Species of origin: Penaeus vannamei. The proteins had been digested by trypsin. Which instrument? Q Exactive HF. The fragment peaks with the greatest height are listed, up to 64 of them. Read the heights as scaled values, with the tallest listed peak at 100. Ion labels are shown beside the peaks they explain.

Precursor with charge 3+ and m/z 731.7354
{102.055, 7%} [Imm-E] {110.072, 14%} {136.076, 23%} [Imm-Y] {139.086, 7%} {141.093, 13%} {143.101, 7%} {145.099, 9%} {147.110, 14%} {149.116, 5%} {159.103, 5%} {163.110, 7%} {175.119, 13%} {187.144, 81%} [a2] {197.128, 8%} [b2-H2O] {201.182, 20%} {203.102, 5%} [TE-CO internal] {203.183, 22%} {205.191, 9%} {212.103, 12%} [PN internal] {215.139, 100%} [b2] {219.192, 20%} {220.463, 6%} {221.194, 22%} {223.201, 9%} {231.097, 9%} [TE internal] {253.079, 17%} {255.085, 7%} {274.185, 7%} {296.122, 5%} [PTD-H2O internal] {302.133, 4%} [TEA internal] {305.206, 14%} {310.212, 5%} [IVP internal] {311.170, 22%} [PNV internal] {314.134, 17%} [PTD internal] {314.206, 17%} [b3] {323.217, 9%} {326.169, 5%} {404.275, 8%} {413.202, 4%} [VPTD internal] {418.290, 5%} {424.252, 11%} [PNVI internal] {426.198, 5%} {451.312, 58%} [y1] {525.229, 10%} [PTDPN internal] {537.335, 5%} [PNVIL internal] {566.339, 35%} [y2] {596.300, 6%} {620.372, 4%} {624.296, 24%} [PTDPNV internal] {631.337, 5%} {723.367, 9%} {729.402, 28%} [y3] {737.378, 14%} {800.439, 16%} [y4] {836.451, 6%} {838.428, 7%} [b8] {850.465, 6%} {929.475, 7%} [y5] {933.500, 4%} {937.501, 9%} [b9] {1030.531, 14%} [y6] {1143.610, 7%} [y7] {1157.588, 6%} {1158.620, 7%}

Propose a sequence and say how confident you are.
TIVPTDPNVILTEAYDK[iTRAQ8plex]
Confidence: 0.99

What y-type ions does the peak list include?
y1, y2, y3, y4, y5, y6 and y7.

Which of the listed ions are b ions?
b2, b3, b8 and b9.